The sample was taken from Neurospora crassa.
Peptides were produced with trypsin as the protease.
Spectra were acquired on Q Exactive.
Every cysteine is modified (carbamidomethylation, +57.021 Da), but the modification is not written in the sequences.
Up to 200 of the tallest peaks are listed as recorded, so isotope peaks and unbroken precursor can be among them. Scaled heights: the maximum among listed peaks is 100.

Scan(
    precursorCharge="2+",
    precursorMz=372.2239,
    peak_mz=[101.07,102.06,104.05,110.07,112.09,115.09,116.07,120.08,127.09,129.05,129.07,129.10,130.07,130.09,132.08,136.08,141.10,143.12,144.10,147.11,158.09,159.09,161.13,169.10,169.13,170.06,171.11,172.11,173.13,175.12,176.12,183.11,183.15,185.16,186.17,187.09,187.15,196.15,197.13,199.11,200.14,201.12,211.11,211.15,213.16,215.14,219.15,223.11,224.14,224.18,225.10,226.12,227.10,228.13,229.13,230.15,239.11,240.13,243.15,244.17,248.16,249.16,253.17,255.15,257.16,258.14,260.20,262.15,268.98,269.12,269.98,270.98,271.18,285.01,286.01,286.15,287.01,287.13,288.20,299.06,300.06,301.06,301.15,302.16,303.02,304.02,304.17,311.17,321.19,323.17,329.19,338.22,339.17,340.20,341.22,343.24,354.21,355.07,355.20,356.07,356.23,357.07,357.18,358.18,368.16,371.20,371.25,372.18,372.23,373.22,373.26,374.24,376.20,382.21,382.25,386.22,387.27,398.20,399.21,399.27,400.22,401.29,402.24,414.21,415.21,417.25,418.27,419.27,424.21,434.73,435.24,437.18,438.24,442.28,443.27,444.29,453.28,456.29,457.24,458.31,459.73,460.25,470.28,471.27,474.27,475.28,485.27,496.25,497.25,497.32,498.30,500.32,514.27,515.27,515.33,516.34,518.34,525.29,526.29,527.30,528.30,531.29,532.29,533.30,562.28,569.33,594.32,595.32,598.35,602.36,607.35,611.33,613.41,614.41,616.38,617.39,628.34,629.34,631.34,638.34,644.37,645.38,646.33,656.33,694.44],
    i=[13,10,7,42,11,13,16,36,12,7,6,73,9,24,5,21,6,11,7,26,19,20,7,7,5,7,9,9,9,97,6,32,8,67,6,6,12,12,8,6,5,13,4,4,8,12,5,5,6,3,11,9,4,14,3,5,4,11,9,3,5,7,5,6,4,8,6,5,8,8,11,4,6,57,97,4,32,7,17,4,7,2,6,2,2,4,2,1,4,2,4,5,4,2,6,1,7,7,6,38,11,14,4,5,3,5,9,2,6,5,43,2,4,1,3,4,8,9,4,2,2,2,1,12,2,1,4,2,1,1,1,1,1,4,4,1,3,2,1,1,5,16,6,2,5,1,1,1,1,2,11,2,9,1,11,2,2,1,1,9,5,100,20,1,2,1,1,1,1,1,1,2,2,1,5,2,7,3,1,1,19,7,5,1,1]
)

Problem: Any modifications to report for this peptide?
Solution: No, nothing to report.

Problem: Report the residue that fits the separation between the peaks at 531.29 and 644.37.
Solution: The distance between the peaks is 113.08, which fits the residue mass of leucine or isoleucine (L/I), 113.08.

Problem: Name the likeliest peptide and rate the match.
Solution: VIGGLER [high, 85%]

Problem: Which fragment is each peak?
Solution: 102.06 (imm(E)) | 112.09 (imm(R-NH3)) | 158.09 (y1-NH3+) | 175.12 (y1+) | 176.12 (y1+ isotope) | 185.16 (a2+) | 186.17 (a2+ isotope) | 213.16 (b2+) | 228.13 (IGG internal) | 286.15 (y2-H2O+) | 287.13 (y2-NH3+) | 304.17 (y2+) | 341.22 (IGGL internal) | 357.18 (GGLE internal) | 400.22 (y3-NH3+) | 457.24 (y4-NH3+) | 474.27 (y4+) | 514.27 (y5-NH3+) | 515.27 (y5-NH3+ isotope) | 531.29 (y5+) | 532.29 (y5+ isotope) | 533.30 (y5+ 2nd isotope) | 569.33 (b6+) | 644.37 (y6+) | 645.38 (y6+ isotope)

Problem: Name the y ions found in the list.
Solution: y1, y2, y4, y5 and y6.

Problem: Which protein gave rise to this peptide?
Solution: Matrix AAA protease MAP-1 (map-1, Q7RVQ0), residues 674 to 680.

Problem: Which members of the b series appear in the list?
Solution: b2 and b6.